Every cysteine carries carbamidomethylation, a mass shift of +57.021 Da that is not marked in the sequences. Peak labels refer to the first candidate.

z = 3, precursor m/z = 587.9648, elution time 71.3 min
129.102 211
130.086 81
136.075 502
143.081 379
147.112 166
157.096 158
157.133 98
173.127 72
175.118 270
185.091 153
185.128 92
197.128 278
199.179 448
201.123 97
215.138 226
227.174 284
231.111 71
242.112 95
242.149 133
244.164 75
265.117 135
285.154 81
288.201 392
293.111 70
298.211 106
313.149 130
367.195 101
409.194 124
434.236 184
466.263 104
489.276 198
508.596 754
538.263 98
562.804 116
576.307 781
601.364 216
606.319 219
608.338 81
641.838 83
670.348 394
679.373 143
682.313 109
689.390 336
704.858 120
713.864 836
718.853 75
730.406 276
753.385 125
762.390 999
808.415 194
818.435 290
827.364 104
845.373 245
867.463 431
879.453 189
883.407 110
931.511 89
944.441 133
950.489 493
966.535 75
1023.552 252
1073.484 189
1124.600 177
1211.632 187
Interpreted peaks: 175.12 y1 +R | 288.20 y2 +L | 489.28 y4 +SN | 576.31 y5 +S | 689.39 y6 +I | 818.44 y7 +E | 185.13 b2 +LA | 682.31 b7 | 845.37 b8 +Y | 944.44 b9 +V | 1073.48 b10 +E | 827.36 b8-H2O | 157.13 a2 | 244.16 a3 | 136.08 immonium Y
Interpretation: LASAHDSYVEISSNLR 0.99
PTMs: none | Formula: C75H120N22O27 | Calculated mass: 1760.8693 Da | Error: +1.8 ppm | Matched intensity: 26% | Cleavages seen: 9 of 15 | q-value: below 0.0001 | Observed mass: 1760.873 Da | Order not fixed by the main ion series: L1-A2, S3-S7, S13-N14

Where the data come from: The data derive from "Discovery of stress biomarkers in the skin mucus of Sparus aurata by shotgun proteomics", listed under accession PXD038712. The sample derives from Sparus aurata. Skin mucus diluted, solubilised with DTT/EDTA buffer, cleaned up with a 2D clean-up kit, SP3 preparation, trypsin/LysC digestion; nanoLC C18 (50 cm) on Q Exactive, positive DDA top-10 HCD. Sample conditions: material: skin mucus; treatment: hypoxia. Protease used: trypsin. Spectrometer: Q Exactive.